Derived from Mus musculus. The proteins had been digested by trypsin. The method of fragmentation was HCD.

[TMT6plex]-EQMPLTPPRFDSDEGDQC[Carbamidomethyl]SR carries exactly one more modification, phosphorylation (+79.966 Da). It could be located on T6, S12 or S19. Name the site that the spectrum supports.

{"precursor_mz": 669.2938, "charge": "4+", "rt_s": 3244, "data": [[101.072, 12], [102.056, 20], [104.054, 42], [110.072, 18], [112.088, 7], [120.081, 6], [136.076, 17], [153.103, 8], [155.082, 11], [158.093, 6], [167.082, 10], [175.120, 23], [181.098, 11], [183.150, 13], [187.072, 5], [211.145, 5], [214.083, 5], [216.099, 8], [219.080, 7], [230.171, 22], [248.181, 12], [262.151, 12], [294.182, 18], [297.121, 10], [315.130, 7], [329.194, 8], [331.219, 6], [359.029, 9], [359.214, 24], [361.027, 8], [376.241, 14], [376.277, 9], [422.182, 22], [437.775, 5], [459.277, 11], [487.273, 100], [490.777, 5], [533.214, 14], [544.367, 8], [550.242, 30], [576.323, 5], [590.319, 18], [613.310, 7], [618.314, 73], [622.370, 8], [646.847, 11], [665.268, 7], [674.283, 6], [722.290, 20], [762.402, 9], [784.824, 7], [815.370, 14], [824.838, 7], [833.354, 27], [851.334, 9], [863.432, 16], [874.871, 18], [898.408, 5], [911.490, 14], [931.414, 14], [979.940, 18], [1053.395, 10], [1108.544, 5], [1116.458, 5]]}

T6 bears the modification, and the peptide is [TMT6plex]-EQMPLT[Phospho]PPRFDSDEGDQC[Carbamidomethyl]SR. Agreement with y13^2+ at 784.824, y14^2+ at 833.354 and y9 at 1053.395 is found for T6 but not for S12. y3 at 422.182, y4 at 550.242 and y14^2+ at 833.354 will fit T6 but will not fit S19.

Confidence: confident
Fragment ions:
ion	m/z
y1	175.120
y2	262.151
y3	422.182
y4	550.242
y5	665.268
y6	722.290
y7	851.334
y9	1053.395
y13^2+	784.824
y14^2+	833.354
b1	359.214
b2	487.273
b3	618.314
y1-NH3	158.093
y4-NH3	533.214
y14-NH3^2+	824.838
y15-H3PO4^2+	874.871
y16-H3PO4^2+	931.414
y17-H3PO4^2+	979.940
b6-H3PO4	911.490
b11-H3PO4^2+	762.402
b13-H3PO4^2+	863.432
a1	331.219
a2	459.277
a3	590.319
internal PL-CO	183.150
internal EG	187.072
internal PL	211.145
internal PPRFD	613.310
imm. Q	101.072
imm. E	102.056
imm. M	104.054
imm. R-NH3	112.088
imm. F	120.081
tag ion	230.171